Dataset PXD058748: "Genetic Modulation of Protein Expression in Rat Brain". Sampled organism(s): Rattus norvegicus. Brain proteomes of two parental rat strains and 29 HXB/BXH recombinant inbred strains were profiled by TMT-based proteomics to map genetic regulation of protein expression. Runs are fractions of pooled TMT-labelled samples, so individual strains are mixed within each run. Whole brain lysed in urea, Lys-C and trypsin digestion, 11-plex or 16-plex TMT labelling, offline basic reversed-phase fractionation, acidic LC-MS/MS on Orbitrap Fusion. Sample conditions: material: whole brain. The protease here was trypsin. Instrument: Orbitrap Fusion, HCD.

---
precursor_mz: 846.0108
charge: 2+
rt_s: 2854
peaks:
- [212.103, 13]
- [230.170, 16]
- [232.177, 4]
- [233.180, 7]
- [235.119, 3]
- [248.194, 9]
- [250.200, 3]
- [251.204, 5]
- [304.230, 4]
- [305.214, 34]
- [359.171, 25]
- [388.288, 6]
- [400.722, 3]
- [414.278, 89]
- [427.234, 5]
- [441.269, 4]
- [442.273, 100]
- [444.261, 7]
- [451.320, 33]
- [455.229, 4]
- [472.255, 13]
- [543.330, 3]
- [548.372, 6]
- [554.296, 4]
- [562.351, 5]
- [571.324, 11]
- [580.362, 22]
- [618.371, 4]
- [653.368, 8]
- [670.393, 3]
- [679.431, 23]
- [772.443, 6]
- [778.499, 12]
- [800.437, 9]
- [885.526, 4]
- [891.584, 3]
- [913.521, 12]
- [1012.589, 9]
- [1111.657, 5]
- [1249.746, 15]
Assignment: [+304.2071]-HPNFLVVEK[+304.2071]
Conf.: firm
Mods: a TMTpro tag on the N-terminus and a TMTpro tag on K9
Formula: C67[13C]14H129N15[15N]4O19
Calculated mass: 1690.0063 Da
Precursor mass error: +0.4 ppm
Observed mass: 1690.007 Da
Order not fixed by the main ion series: P2-N3
Interpreted peaks:
451.320  y1
580.362  y2
679.431  y3
778.499  y4
891.584  y5
1249.746  y8
442.273  b1
653.368  b3
800.437  b4
400.722  b4 2+
913.521  b5
1012.589  b6
1111.657  b7
562.351  y2-H2O
414.278  a1
772.443  a4
885.526  a5
212.103  internal PN
359.171  internal PNF
441.269  internal LVVE
472.255  internal PNFL
571.324  internal PNFLV
670.393  internal PNFLVV
305.214  tag ion